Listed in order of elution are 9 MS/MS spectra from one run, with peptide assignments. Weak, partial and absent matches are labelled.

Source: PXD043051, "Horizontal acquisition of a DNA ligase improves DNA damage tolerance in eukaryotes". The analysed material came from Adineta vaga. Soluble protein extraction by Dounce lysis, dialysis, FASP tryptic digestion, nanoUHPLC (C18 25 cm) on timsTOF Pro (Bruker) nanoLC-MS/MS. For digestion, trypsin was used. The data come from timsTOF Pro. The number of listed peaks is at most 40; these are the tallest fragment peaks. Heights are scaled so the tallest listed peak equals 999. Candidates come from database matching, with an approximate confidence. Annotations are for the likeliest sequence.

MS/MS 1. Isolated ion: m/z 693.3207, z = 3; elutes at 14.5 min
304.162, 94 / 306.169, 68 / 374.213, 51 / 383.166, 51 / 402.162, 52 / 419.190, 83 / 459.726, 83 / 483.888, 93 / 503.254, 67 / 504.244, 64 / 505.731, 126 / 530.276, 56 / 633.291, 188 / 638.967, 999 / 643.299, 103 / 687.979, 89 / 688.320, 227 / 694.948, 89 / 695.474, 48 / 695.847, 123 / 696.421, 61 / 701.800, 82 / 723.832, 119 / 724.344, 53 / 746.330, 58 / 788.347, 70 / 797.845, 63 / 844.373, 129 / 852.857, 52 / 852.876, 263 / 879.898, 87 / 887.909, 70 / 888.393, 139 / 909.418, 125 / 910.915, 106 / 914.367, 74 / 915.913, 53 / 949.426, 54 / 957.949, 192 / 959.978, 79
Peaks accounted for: 304.162: y2 | 419.190: y3 | 723.832: y11^2 | 788.347: y12^2 | 852.876: y13^2 | 909.418: y14^2 | 957.949: y15^2 | 638.967: y15^3 | 374.213: b3 | 503.254: b4 | 746.330: b6 | 887.909: b14^2 | 402.162: y3-NH3 | 844.373: y13-NH3^2 | 949.426: y15-NH3^2
Putative IDs:
1. YPLEENQREN[Deamidated]QKEDER (speculative)
2. YPLEENQ[Deamidated]RENQKEDER (speculative)
3. YPLEENQRENQ[Deamidated]KEDER (speculative)
4. YPLEEN[Deamidated]QRENQKEDER (speculative)
The doubt is over which residue is modified.

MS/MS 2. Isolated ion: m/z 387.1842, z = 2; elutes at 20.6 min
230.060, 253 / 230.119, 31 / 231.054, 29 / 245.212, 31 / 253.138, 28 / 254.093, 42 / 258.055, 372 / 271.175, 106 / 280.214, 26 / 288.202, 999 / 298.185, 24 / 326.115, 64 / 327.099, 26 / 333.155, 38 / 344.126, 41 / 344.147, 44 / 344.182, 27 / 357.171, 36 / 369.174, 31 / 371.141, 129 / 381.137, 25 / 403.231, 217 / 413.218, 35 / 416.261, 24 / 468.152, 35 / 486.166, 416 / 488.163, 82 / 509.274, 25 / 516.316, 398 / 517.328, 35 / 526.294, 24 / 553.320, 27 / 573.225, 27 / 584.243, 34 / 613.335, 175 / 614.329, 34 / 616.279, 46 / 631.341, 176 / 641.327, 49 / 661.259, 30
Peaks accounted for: 403.231: y4 | 516.316: y5 | 613.335: y6 | 258.055: b2 | 371.141: b3 | 230.060: a2
Putative IDs:
1. C[Carbamidomethyl]D[Dehydrated]LAGQK (good)
Order not fixed by the main ion series: A4-K7

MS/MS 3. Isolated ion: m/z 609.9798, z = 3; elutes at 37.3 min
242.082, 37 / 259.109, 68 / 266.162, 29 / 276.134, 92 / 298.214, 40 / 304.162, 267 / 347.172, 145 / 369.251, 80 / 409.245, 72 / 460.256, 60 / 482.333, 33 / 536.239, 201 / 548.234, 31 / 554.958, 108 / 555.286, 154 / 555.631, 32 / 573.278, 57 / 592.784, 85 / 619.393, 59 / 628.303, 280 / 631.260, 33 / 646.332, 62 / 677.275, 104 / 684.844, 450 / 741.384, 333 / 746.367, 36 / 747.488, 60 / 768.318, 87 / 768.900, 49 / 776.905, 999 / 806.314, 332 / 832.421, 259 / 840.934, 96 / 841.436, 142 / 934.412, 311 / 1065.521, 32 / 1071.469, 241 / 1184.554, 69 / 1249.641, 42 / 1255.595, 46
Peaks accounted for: nothing assigned
Putative IDs: unassigned

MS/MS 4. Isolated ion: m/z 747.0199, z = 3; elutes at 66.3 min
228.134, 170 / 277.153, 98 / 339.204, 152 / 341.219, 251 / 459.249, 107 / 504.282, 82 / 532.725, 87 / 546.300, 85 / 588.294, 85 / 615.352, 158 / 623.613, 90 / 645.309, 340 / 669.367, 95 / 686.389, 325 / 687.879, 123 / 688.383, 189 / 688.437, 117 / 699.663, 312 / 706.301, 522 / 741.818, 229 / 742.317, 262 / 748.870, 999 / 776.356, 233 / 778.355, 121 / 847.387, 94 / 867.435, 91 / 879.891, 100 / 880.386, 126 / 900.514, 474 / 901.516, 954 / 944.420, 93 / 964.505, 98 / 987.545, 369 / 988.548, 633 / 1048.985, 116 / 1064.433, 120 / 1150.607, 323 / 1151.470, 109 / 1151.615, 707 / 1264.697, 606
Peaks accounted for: 459.249: y3 | 588.294: y4 | 645.309: y5 | 776.356: y6 | 847.387: y7 | 1064.433: y9 | 532.725: y9^2 | 1151.470: y10 | 706.301: y12^2 | 741.818: y13^2 | 879.891: y15^2 | 1048.985: y18^2 | 699.663: y18^3 | 339.204: int(PLQ) | 615.352: int(PLQYL) | 686.389: int(PLQYLA) | 742.317: y13^2 M+1 | 880.386: y15^2 M+1
Putative IDs:
1. AAPLQYLAPYSGC[Carbamidomethyl]AMGEHFR (firm)
Termini: one end was not made by the enzyme
Order not fixed by the main ion series: P3-Q5, Y6-L7, P9-Y10, G12-C13, H18-R20

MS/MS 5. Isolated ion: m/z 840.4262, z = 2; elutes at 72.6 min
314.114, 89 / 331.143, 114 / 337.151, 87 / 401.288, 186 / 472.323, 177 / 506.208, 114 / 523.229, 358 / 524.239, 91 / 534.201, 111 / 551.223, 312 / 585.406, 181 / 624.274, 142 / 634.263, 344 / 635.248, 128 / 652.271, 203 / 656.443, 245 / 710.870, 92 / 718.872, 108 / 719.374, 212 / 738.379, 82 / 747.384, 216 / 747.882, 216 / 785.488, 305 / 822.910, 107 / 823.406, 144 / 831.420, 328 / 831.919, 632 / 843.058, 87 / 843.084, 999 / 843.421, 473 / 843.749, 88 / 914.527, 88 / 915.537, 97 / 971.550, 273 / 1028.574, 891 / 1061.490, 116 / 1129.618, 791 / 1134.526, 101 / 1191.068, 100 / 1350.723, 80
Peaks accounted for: 401.288: y3 | 472.323: y4 | 585.406: y5 | 656.443: y6 | 785.488: y7 | 914.527: y8 | 971.550: y9 | 1028.574: y10 | 1129.618: y11 | 718.872: y14^2 | 747.384: y15^2 | 331.143: b3 | 551.223: b5 | 652.271: b6 | 738.379: y15-H2O^2 | 634.263: b6-H2O | 523.229: a5 | 624.274: a6 | 831.420: precursor-H2O^2 | 747.882: y15^2 M+1 | 831.919: precursor-H2O^2 M+1 | 915.537: y8 M+1
Putative IDs:
1. WGSGYTGGEEALALLR (fair)

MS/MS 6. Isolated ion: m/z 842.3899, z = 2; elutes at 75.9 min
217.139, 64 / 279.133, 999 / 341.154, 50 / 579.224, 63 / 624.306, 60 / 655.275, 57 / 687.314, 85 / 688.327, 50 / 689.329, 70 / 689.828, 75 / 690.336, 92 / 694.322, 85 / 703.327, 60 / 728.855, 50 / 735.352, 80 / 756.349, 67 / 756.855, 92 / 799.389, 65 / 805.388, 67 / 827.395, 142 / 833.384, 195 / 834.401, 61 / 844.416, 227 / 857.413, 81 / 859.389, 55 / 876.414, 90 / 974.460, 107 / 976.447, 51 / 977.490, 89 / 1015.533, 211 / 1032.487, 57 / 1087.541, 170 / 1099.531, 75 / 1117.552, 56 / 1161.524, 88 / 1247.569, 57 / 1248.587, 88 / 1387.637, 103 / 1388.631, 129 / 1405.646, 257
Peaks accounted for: 279.133: y2 | 690.336: b6 | 827.395: b7 | 974.460: b8 | 1087.541: b9 | 1247.569: b10 | 1405.646: b12 | 703.327: b12^2 | 579.224: y5-H2O | 976.447: y8-H2O | 1387.637: b12-H2O | 694.322: b12-H2O^2 | 217.139: a2 | 833.384: precursor-H2O^2 | 1388.631: b12-H2O M+1
Putative IDs:
1. MLATC[Carbamidomethyl]LHFLC[Carbamidomethyl]GTPY (good)
Termini: one end was not made by the enzyme
Order not fixed by the main ion series: M1-L6, G11-T12, P13-Y14

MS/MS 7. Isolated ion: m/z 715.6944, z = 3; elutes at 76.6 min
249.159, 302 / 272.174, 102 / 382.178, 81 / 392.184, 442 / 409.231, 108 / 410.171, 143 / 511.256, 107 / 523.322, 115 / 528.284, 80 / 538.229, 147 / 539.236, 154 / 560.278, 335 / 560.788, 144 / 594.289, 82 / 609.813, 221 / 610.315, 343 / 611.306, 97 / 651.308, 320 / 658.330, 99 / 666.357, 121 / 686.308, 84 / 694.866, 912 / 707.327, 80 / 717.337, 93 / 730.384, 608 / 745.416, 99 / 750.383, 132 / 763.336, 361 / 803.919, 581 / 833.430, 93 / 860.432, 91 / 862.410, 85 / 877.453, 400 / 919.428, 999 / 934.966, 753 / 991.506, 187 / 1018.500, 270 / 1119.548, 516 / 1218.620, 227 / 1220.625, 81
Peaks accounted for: nothing assigned
Putative IDs: unknown

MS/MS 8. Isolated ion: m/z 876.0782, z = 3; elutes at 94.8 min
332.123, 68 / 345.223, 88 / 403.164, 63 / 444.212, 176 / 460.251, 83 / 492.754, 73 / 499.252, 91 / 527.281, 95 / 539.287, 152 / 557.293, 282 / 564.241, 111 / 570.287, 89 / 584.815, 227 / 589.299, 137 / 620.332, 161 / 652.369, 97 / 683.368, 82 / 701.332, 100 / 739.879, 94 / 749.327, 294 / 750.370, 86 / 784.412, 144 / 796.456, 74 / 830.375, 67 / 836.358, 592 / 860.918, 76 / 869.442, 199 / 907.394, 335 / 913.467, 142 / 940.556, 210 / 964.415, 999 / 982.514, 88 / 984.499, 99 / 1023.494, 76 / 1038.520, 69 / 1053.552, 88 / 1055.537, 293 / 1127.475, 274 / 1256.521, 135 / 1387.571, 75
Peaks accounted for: 345.223: y3 | 460.251: y4 | 589.299: y5 | 749.327: y6 | 836.358: y7 | 907.394: y8 | 964.415: y9 | 1127.475: y10 | 564.241: y10^2 | 1256.521: y11 | 1387.571: y12 | 444.212: b5 | 557.293: b6 | 784.412: b8 | 913.467: b9 | 984.499: b10 | 1055.537: b11 | 539.287: b6-H2O | 652.369: b7-H2O | 1038.520: b11-NH3
Putative IDs:
1. SVAGELINEAALAMEYGASC[Carbamidomethyl]EDVAR (firm)
Termini: one end was not made by the enzyme
Order not fixed by the main ion series: S1-E5, I7-N8, L12-A13, V23-R25

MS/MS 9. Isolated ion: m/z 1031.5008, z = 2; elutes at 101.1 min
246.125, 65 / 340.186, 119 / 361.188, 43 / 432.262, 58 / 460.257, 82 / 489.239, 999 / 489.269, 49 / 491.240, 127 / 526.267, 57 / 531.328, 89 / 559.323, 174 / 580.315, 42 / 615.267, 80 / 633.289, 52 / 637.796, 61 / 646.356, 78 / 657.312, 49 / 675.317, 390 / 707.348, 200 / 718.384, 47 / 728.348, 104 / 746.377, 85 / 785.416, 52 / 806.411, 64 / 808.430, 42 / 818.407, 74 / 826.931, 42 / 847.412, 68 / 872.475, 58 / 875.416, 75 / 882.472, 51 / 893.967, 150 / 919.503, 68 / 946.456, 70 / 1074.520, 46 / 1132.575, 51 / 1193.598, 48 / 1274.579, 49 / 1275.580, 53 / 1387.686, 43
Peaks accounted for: 489.239: y4 | 675.317: y5 | 615.267: b6 | 728.348: b7 | 875.416: b8 | 946.456: b9 | 1274.579: b12 | 1387.686: b13 | 657.312: y5-H2O | 340.186: int(PEI) | 489.269: int(IDLF) | 526.267: int(LWPE) | 1275.580: b12 M+1
Putative IDs:
1. EEAGIDLFAEQALWPEIM (good)
Termini: one end was not made by the enzyme
Order not fixed by the main ion series: E1-D6, E10-A12, P15-M18